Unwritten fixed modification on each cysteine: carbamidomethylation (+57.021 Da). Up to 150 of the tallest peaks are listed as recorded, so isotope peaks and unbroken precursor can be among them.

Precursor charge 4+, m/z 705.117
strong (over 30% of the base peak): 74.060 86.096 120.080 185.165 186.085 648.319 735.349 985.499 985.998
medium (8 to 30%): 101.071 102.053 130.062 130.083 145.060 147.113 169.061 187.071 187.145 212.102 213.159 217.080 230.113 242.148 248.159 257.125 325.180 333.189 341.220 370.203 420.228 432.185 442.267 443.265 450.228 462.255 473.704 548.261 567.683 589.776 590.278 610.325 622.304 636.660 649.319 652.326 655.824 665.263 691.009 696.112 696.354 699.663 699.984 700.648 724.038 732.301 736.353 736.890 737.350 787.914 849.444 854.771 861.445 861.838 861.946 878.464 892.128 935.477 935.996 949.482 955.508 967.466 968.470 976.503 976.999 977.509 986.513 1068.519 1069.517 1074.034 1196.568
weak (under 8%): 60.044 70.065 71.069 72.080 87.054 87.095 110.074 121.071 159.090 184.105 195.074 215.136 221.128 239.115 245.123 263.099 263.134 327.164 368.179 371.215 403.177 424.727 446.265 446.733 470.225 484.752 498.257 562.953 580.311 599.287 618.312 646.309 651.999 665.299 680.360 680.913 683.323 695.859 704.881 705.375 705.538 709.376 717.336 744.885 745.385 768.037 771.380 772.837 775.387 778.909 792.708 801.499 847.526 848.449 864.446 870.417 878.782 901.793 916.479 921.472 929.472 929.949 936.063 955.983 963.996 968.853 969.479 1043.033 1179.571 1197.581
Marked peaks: 147.113: y1 +K | 74.060: y1 2+ | 248.159: y2 +T | 462.255: y4 +VD | 648.319: y6 +GE | 735.349: y7 +S | 368.179: y7 2+ | 848.449: y8 +L | 424.727: y8 2+ | 949.482: y9 +T | 622.304: y11 2+ +FF | 186.085: b2 +AN | 257.125: b3 +A | 370.203: b4 +L | 610.325: b10 2+ | 787.914: b13 2+ +PK[Carbamyl]S | 861.445: b14 2+ +F | 985.499: b16 2+ +FT | 724.038: b18 3+ +LS | 717.336: y7-H2O | 169.061: b2-NH3 | 239.115: b3-H2O | 778.909: b13-H2O 2+ | 976.503: b16-H2O 2+ | 145.060: SG internal | 187.071: GE internal | 217.080: DT internal | 242.148: IQ internal | 60.044: imm. S | 70.065: imm. P | 72.080: imm. V | 86.096: imm. L/I | 87.054: imm. N | 101.071: imm. Q | 102.053: imm. E | 110.074: imm. H | 120.080: imm. F | 159.090: imm. W | 649.319: y6 isotope | 736.353: y7 isotope | 737.350: y7 2nd isotope | 861.946: b14 2+ isotope | 976.999: b16-H2O 2+ isotope | 977.509: b16-H2O 2+ 2nd isotope | 985.998: b16 2+ isotope
Best candidate: ANALIQHEWRPK[Carbamyl]SFFTLSGEVDTK (leaning, 75%)
Observed mass: 2816.439 Da

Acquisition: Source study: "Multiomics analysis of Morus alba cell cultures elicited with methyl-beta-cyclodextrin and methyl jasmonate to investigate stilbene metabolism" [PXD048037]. The sample was prepared from Morus alba. Sample conditions: material: suspension culture cells; extract: total protein, phenol extraction, tryptic digest. Protease used: trypsin. For these measurements the instrument was 6550 iFunnel Q-TOF LC/MS and fragmentation was done by CID.